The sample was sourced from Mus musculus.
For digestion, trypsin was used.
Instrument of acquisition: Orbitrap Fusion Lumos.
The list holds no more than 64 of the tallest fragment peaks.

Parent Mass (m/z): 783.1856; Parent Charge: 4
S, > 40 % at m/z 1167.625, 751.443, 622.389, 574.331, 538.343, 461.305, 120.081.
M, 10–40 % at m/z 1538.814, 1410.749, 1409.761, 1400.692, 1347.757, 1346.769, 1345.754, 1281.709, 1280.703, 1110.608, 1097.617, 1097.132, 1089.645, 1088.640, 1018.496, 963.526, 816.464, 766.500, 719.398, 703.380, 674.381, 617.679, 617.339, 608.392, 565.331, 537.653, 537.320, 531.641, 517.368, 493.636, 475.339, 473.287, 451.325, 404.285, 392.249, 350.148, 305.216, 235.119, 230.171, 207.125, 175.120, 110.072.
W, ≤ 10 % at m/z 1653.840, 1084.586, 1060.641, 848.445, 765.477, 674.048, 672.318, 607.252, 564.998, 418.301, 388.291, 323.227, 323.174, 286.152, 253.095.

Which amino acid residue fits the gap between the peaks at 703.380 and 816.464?
The interval measures 113.084 and matches leucine or isoleucine (L/I), residue mass 113.084.

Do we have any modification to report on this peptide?
Yes, the peptide has a TMTpro tag on the N-terminus and a TMTpro tag on K3.

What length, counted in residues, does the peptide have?
A total of 23 residues.

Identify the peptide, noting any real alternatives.
[TMTpro]-SPK[TMTpro]PGPAPHDQELGFFLETGLQR
Confidence: 0.99

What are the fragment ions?
mz,ion
110.07,H immonium
120.08,F immonium
175.12,y1
207.13,internal PH-28
235.12,internal PH
253.10,internal HD
286.15,y2-17
305.22,intact tag
323.17,internal PGPA
350.15,internal PHD
392.25,b1
461.31,b3^2
473.29,y4
531.64,b10^3
538.34,b5^2
574.33,y5
607.25,internal PHDQE
617.34,b12^3
617.68,b12^3 M+1
622.39,b7^2
674.05,b14^3
703.38,y6
816.46,y7
963.53,y8
1110.61,y9
1167.63,y10
1280.70,y11
1281.71,y11 M+1
1409.76,y12

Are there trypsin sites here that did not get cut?
Missed sites: 0.